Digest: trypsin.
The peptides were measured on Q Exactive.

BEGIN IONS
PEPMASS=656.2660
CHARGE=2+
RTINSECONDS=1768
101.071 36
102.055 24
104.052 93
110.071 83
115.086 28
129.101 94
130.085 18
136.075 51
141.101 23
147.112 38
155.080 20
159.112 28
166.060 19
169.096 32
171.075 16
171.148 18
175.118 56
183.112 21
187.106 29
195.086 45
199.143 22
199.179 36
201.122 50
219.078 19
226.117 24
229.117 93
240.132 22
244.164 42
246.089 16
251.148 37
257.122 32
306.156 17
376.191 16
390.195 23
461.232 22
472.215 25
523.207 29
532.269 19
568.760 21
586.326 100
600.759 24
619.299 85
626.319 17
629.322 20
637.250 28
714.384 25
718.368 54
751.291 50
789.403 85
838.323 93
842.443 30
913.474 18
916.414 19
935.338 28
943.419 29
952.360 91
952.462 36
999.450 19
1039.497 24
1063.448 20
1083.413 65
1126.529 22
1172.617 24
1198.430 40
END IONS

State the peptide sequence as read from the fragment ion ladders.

With m/z 656.2660 and charge 2+, the precursor has a neutral mass of 1310.517 Da.

y ions read from the C-terminal end; the starting point is water plus a proton (19.018):
y1 175.118: +156.100 = R
y2 306.156: +131.038 = M
y4 523.207: +217.051 = possibly C(+57.02) + G
y5 637.250: +114.043 = N
y6 751.291: +114.041 = N
y7 838.323: +87.032 = S
y8 952.360: +114.037 = N
y9 1083.413: +131.053 = M
y10 1198.430: +115.017 = D
Whole peptide (MH+) minus the last y ion: 113.09 = L/I

What the steps support is LDMNSNN{217.051}MR; they leave the rest open. L is written for L/I.

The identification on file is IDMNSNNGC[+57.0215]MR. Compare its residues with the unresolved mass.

The gap of 217.051 is GC[+57.0215], calculated 217.052.
Whole peptide: calculated 1310.517 Da, measured 1310.517.

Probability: 0.99
Explained peaks:
838.323,y7+
229.117,b2+
104.052,immonium M
952.360,y8+
1083.413,y9+
175.118,y1+
201.122,a2+
751.291,y6+
1198.430,y10+
523.207,y4+
637.250,y5+
935.338,y8-NH3+
306.156,y2+